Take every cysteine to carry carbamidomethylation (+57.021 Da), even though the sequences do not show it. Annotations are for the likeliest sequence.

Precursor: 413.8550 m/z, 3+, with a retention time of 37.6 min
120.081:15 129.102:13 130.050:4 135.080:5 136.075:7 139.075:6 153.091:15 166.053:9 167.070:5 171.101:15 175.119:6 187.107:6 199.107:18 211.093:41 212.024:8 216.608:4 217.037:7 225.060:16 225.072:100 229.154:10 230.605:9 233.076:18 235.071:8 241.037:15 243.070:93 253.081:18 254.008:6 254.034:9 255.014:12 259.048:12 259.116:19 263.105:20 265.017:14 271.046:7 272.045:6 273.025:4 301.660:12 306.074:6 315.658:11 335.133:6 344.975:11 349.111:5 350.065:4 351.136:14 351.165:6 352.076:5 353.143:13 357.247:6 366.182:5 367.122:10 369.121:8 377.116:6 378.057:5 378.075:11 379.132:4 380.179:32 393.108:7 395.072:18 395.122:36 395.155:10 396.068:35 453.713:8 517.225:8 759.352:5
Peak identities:
* 166.05 = y1
* 263.11 = y2
* 230.61 = b5++
* 517.23 = b6
* 259.12 = b6++
* 315.66 = b7++
* 759.35 = b8
* 380.18 = b8++
* 453.71 = b9++
* 199.11 = y2-CH4SO
* 120.08 = F immonium
ID: HAGGHGIEFAPM(+15.99) (0.99)
Theoretical neutral mass: 1238.5502 Da
Intensity explained: 18%
Protein match: Discoidin domain-containing receptor 2 (DDR2, Q16832)
Residues: 106-117
Protein's organism: Homo sapiens
Neutral mass: 1238.543 Da
Termini: one end was not made by the enzyme

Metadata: The biological material was derived from Homo sapiens. Sample conditions: strain: hTERT ipn02.3 2lambda Schwann cell line; material: cultured Schwann cells; genotype: NF2 knockout; clone: NF2 knockout clone 3; medium: DMEM with 10% fetal bovine serum; extract: multiplexed kinase inhibitor bead (MIB) enrichment. Proteolytic enzyme: trypsin. The mass spectrometer used was Q Exactive HF, with HCD as the fragmentation method.